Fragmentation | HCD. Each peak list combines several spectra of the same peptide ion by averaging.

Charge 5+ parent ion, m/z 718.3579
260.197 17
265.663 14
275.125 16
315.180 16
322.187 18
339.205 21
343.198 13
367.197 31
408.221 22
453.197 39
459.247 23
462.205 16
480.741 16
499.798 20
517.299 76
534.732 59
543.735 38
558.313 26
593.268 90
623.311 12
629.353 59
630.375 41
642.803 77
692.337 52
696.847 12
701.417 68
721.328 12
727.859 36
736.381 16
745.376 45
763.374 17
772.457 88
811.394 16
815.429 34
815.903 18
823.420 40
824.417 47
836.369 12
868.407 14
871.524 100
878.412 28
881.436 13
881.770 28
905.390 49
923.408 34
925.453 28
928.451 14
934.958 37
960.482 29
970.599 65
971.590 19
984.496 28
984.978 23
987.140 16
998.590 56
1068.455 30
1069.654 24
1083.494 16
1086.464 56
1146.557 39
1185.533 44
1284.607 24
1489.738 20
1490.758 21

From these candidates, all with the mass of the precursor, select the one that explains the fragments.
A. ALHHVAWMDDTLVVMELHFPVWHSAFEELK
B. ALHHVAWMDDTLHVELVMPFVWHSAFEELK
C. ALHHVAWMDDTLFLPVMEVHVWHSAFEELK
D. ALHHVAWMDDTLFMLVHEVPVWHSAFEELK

B, namely ALHHVAWMDDTLHVELVMPFVWHSAFEELK. b and y ion matches: 19 for A, 22 for B, 16 for C and 16 for D.

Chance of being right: 99%
Ions assigned:
260.197  y(2)
315.180  b(6) 2+
322.187  b(3)
408.221  b(7) 2+
459.247  b(4)
480.741  y(8) 2+
558.313  b(5)
623.311  y(10) 2+
629.353  b(6)
696.847  y(11) 2+
736.381  y(6)
745.376  y(12) 2+
815.429  b(7)
823.420  y(7)
878.412  b(15) 2+
881.436  y(22) 3+
881.770  y(22) 3+ 13C
928.451  b(8)-H2O
934.958  b(16) 2+
960.482  y(8)
984.496  b(17) 2+
987.140  y(24) 3+
1146.557  y(9)
1489.738  y(12)
1490.758  y(12) 13C